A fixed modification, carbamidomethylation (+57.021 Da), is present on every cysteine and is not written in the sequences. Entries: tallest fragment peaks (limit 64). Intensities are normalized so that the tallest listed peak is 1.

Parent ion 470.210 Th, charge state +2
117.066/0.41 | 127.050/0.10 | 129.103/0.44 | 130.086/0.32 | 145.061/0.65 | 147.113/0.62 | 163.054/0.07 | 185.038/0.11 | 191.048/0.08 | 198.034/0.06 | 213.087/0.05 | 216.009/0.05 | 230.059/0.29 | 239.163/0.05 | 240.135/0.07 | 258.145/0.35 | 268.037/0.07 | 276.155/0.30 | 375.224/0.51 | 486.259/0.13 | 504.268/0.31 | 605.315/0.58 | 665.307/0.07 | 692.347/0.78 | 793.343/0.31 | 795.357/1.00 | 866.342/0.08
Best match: SCSTEVEK, 0.99
PTMs: only the fixed ones | Chemical formula: C36H62N10O17S | Explained intensity: 59% | Backbone bonds with an ion: 6 of 7 | Protein: V-type proton ATPase subunit G 1 (ATP6V1G1, O75348) | Location: 68-75 | Protein's organism: Homo sapiens | Order taken from the database: S1-C2
Peaks accounted for:
- y6, 692.35
- y1, 147.11
- y5, 605.32
- y3, 375.22
- y1-H2O, 129.10
- y2-H2O, 258.15
- y1-NH3, 130.09
- y4, 504.27
- y2, 276.16
- b2-H2O, 230.06
- y4-H2O, 486.26

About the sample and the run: Organism(s): Homo sapiens. Fragmented using HCD.